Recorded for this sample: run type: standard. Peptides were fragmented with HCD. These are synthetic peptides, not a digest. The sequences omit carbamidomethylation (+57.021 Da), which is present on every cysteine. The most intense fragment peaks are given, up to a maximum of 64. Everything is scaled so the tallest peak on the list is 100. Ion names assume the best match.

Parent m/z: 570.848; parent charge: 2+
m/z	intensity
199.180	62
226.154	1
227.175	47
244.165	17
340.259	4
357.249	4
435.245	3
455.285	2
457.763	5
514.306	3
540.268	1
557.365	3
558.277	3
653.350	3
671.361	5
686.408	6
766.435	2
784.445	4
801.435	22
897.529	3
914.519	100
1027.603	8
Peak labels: 244.165 = y2, 357.249 = y3, 557.365 = y5, 686.408 = y6, 801.435 = y7, 914.519 = y8, 457.763 = y8(2+), 1027.603 = y9, 514.306 = y9(2+), 227.175 = b2, 340.259 = b3, 455.285 = b4, 671.361 = b6, 784.445 = b7, 897.529 = b8, 226.154 = y2-18, 653.350 = b6-18, 766.435 = b7-18, 199.180 = a2
ID: IILDESIIPK
P(correct): 0.99
Monoisotopic mass: 1139.6802 Da | Bonds covered: 8 of 9 | Residues whose order the peaks leave open: P9-K10